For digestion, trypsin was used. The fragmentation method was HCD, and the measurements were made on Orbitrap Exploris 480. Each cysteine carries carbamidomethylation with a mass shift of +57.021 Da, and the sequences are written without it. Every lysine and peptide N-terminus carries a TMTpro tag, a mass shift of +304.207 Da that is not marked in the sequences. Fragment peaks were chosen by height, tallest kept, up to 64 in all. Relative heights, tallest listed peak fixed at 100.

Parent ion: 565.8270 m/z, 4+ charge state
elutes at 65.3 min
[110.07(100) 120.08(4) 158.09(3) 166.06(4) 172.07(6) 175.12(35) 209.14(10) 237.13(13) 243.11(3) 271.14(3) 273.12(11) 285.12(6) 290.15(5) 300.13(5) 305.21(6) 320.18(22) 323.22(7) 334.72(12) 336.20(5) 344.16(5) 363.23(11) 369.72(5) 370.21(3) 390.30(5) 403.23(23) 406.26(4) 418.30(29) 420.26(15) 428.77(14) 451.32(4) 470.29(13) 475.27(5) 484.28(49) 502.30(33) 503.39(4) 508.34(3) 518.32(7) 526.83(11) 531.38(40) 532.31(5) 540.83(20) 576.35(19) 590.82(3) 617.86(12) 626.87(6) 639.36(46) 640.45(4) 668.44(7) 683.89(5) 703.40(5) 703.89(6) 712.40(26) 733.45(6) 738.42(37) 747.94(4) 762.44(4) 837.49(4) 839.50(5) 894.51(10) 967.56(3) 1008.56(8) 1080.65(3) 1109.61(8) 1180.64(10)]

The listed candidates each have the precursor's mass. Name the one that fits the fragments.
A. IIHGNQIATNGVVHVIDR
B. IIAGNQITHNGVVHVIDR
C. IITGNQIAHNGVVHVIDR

Option A: IIHGNQIATNGVVHVIDR. Ion matches (b and y): 29 for A, 16 for B and 16 for C.

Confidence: confident, 99%
Peaks accounted for:
110.07,imm(H)
158.09,y1-NH3
172.07,GN internal
175.12,y1
209.14,VH-CO internal
237.13,VH internal
243.11,NQ internal
271.14,NGV internal
273.12,y2-NH3
290.15,y2
300.13,GNQ internal
305.21,whole tag
320.18,y5^2
334.72,b3^2
336.20,VVH internal
344.16,ATNG internal
363.23,b4^2
369.72,y6^2
370.21,NGVV internal
390.30,a1
403.23,y3
418.30,b1
420.26,b5^2
484.28,b6^2
502.30,y4
503.39,a2
531.38,b2
532.31,b7-NH3^2
540.83,b7^2
576.35,b8^2
590.82,y11^2
617.86,b9-H2O^2
626.87,b9^2
639.36,y5
640.45,a3
668.44,b3
683.89,b10^2
703.40,b11-H2O^2
703.89,b11-NH3^2
712.40,b11^2
738.42,y6
837.49,y7
839.50,b5
894.51,y8
967.56,b6
1008.56,y9
1080.65,b7
1109.61,y10
1180.64,y11